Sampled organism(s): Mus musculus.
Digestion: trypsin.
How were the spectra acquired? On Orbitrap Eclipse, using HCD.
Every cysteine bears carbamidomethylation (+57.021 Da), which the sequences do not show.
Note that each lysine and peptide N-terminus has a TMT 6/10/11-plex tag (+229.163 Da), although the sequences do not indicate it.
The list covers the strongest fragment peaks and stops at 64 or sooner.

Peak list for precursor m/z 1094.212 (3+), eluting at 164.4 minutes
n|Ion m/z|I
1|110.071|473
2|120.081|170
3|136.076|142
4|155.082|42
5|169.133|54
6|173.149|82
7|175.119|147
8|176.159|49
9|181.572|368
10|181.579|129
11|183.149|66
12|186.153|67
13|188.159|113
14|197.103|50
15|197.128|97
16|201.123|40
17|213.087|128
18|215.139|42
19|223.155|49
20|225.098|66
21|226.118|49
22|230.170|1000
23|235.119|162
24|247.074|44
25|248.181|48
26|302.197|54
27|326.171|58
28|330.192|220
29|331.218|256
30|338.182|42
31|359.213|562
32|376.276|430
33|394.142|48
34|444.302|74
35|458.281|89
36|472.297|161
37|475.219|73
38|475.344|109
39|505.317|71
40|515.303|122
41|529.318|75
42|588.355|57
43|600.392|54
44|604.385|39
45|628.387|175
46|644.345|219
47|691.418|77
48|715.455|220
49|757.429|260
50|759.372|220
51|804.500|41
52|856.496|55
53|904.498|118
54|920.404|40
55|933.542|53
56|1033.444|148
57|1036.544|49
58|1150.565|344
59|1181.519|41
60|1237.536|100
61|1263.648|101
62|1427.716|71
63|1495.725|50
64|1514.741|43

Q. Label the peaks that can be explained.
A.
| m/z | ion |
|---|---|
| 376.276 | y1+ +K |
| 475.344 | y2+ +V |
| 604.385 | y3+ +E |
| 691.418 | y4+ +S |
| 804.500 | y5+ +L |
| 933.542 | y6+ +E |
| 359.213 | b1+ +E |
| 472.297 | b2+ +L |
| 529.318 | b3+ +G |
| 644.345 | b4+ +D |
| 759.372 | b5+ +D |
| 1033.444 | b7+ +CN |
| 1237.536 | b9+ +FG |
| 331.218 | a1+ |
| 444.302 | a2+ |
| 226.118 | int(GPA) |
| 120.081 | Imm-F |
| 230.170 | tag ion |

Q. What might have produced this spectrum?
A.
* ELGDDCNFGPALGEVGEAMRELSEVK, probability 99%

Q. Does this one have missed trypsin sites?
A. The count is 1, after R20.

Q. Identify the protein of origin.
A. Endophilin-A1 (Sh3gl2, Q62420), residues 103 to 128.

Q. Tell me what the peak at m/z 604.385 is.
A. m/z 604.385 = y3+; the last 3 residues (EVK), charge 1+.